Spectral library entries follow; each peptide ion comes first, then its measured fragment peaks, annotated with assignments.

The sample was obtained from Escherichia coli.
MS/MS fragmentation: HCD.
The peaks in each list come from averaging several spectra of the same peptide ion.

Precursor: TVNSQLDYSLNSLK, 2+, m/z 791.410
128.107 <4>, 129.103 <11> (y1-H2O), 130.087 <4> (y1-NH3), 136.076 <5> (imm. Y), 147.113 <10> (y1), 173.129 <100> (a2), 174.088 <7> (int(NS-CO)), 175.119 <8>,
183.150 <4>, 186.088 <8>, 201.124 <41> (b2), 202.083 <16> (int(NS)), 211.144 <5>, 216.098 <7> (int(SQ)), 219.109 <4>, 226.119 <8>,
229.155 <28>, 230.115 <4>, 242.150 <4> (int(QL)), 243.109 <6>, 244.166 <9>, 260.197 <5> (y2), 283.104 <21>, 300.130 <10>,
311.172 <4>, 312.129 <9> (int(NSQ-H2O)), 313.113 <6>, 314.172 <8>, 326.145 <9>, 330.141 <16> (int(NSQ)), 347.229 <10> (y3), 353.156 <8>,
354.141 <21>, 371.166 <8>, 384.189 <6> (b4-H2O), 402.199 <7> (b4), 419.227 <4>, 461.272 <16> (y4), 467.227 <6>, 512.247 <4> (b5-H2O),
574.359 <9> (y5), 580.286 <11>, 581.809 <4> (y10-H2O 2+), 591.274 <7>, 651.322 <9>, 661.391 <22> (y6), 752.368 <16>, 755.355 <15>,
773.363 <10>, 782.368 <11>, 803.354 <17>, 823.405 <24>, 824.447 <30> (y7), 939.479 <47> (y8), 1023.465 <13>, 1052.564 <45> (y9),
1080.486 <10>, 1098.497 <25>, 1163.595 <9> (y10-NH3), 1180.623 <10> (y10), 1211.584 <9>, 1267.654 <17> (y11), 1364.676 <7> (y12-NH3), 1381.698 <20> (y12)
Assignment confidence: 99%

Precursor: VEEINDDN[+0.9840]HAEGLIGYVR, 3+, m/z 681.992
145.097 <12>, 147.113 <25>, 157.134 <16>, 173.092 <14>, 175.119 <58> (y1), 183.113 <15>, 185.129 <13>, 185.165 <16>,
187.108 <27>, 187.144 <13>, 195.088 <17>, 197.129 <44>, 199.181 <44>, 200.140 <18>, 201.124 <100> (a2), 204.135 <20>,
207.113 <10>, 214.155 <27>, 215.139 <60>, 217.137 <10>, 224.140 <13>, 225.123 <15>, 227.176 <21>, 228.134 <16>,
229.118 <83> (b2), 230.077 <13>, 235.108 <21>, 240.098 <14>, 242.150 <32>, 243.134 <25>, 244.130 <17>, 259.092 <13>,
262.140 <13>, 306.160 <44>, 317.219 <12>, 338.208 <12>, 343.162 <11> (int(IND)), 355.235 <12>, 358.161 <34> (b3), 366.147 <13>,
494.273 <34> (y4), 557.804 <15> (y10 2+), 607.361 <17> (y5), 672.830 <33> (y12 2+), 715.411 <36>, 730.350 <10> (y13 2+), 751.323 <28>, 777.464 <29> (y7),
778.862 <11> (y14-NH3 2+), 786.876 <11>, 787.372 <29> (y14 2+), 843.915 <14> (y15 2+), 879.385 <17>, 887.462 <29>, 899.430 <14> (y16-H2O 2+), 906.506 <29> (y8),
908.439 <25> (y16 2+), 964.502 <44>, 977.544 <49> (y9), 1008.424 <33>, 1022.489 <12> (parent 2+), 1114.602 <11> (y10), 1121.515 <30>, 1137.529 <15>
Assignment confidence: 95%

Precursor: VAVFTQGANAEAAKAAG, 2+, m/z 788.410
110.072 <33>, 120.081 <30> (imm. F), 129.102 <35>, 136.062 <23>, 141.102 <12>, 143.118 <22> (a2), 169.097 <21>, 171.113 <100> (b2),
175.119 <14>, 186.124 <32>, 216.134 <12>, 219.149 <15> (int(VF-CO)), 223.156 <14>, 225.098 <13>, 225.159 <27>, 230.114 <10> (int(TQ)),
240.134 <19>, 247.145 <15> (int(VF)), 249.124 <15> (int(FT)), 251.150 <26>, 270.181 <77> (b3), 296.135 <11>, 318.182 <13> (int(AVF)), 330.181 <14> (int(VFT-H2O)),
346.208 <49> (y4), 348.069 <14>, 348.191 <11> (int(VFT)), 361.200 <12>, 389.255 <15> (a4), 401.219 <13>, 417.246 <40> (b4), 419.228 <14> (int(AVFT)),
441.108 <13>, 445.228 <31>, 472.253 <12>, 488.281 <27> (y6), 500.287 <12> (b5-H2O), 546.304 <12>, 617.322 <17> (y7), 688.362 <17> (y8),
702.021 <15>, 737.349 <10>, 756.922 <10>, 767.410 <19>, 770.398 <10>, 779.885 <11> (parent-NH3 2+), 802.407 <21> (y9), 836.417 <12>,
841.417 <23>, 873.437 <13> (y10), 928.503 <23>, 930.460 <59> (y11), 969.481 <11>, 978.511 <11>, 992.503 <32>, 1038.580 <12>,
1041.475 <22> (y12-NH3), 1058.516 <22> (y12), 1069.543 <35>, 1070.544 <36>, 1159.569 <42> (b12), 1233.641 <10>, 1306.637 <25> (y14), 1325.662 <22>
Assignment confidence: 99%

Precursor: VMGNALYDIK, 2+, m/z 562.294
84.045 <5>, 84.082 <10> (imm. K-NH3), 86.097 <64> (imm. L/I), 101.072 <5>, 102.056 <4>, 104.054 <19> (imm. M), 110.072 <11>, 110.097 <4>,
115.087 <5>, 116.071 <5>, 120.081 <15>, 129.103 <16> (y1-H2O), 130.087 <7> (y1-NH3), 136.076 <8> (imm. Y), 147.077 <5>, 147.113 <16> (y1),
155.082 <4>, 155.118 <65>, 159.077 <3>, 159.113 <3>, 169.134 <6>, 171.113 <7>, 173.129 <6>, 175.120 <5>,
183.150 <7>, 185.129 <12>, 185.166 <5>, 187.108 <4>, 197.129 <5>, 201.124 <5>, 203.122 <68> (a2), 211.145 <10>,
215.139 <4>, 217.136 <3>, 226.120 <5>, 229.156 <11>, 231.117 <12> (b2), 233.165 <9>, 243.109 <11> (int(GNA)), 244.130 <28>,
248.161 <4>, 260.198 <18> (y2), 261.160 <5>, 263.139 <6>, 279.135 <100>, 311.173 <5>, 339.167 <4>, 356.194 <6> (int(GNAL)),
375.225 <9> (y3), 378.205 <5>, 443.238 <4>, 463.221 <4> (int(ALYD)), 519.259 <4>, 538.289 <13> (y4), 540.291 <6>, 634.280 <4>,
651.375 <7> (y5), 722.411 <6> (y6), 763.330 <4>, 836.454 <3> (y7), 862.402 <6>, 876.448 <3> (y8-NH3), 893.475 <33> (y8), 1024.514 <8> (y9)
Assignment confidence: 99%